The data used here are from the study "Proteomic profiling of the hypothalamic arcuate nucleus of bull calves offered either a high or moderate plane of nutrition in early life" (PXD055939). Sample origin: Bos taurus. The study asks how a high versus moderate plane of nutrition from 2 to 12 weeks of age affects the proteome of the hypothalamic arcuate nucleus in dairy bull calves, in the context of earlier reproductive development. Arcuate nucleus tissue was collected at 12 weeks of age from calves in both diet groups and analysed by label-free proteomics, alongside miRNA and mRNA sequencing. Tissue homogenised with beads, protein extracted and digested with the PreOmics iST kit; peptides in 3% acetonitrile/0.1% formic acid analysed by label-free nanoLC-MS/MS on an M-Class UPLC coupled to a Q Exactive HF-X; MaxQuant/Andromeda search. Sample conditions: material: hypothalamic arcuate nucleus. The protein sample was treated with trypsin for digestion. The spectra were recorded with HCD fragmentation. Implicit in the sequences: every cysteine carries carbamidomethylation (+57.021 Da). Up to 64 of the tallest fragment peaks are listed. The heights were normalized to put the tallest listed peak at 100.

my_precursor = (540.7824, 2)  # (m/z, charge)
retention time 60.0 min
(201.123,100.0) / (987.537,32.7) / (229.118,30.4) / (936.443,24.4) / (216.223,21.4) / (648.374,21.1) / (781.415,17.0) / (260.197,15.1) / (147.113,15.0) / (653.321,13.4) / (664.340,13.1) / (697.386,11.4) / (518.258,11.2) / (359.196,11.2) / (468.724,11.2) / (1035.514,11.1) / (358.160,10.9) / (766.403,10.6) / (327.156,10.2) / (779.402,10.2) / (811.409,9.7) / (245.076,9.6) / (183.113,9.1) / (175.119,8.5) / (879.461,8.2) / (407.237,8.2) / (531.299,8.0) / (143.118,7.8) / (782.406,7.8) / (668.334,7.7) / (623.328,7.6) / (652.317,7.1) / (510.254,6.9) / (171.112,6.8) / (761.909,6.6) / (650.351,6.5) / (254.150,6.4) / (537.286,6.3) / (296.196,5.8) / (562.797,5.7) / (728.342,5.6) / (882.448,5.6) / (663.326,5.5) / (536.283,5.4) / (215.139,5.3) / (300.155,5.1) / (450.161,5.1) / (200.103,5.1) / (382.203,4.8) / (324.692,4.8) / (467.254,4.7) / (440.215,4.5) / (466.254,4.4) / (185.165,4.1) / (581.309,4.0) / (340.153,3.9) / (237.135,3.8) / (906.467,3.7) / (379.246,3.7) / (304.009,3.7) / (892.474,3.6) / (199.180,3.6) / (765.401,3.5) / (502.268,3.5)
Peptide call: EGIGTISFEK
Assignment confidence: 0.90
Modified residues: none
Elemental formula: C48H77N11O17
Calculated mass: 1079.5499 Da
Precursor error: +0.3 ppm
Share of listed intensity explained: 10%
Cleavages seen: 4 of 9
Taxon: Bos taurus
Precursor neutral mass: 1079.550 Da
Peak assignments:
* 147.11 = y1
* 300.16 = b3
* 382.20 = y7-H2O 2+
* 440.22 = b5-H2O
* 467.25 = y9-H2O 2+
* 510.25 = y4
* 623.33 = y5
* 781.42 = y7
Likely co-fragmented peptide: DLEDIVGGGDYKPDK, 3+, precursor 540.93. Ions: b2 229.12, b3 358.16, y5 650.35, y9 936.44, y10 1035.51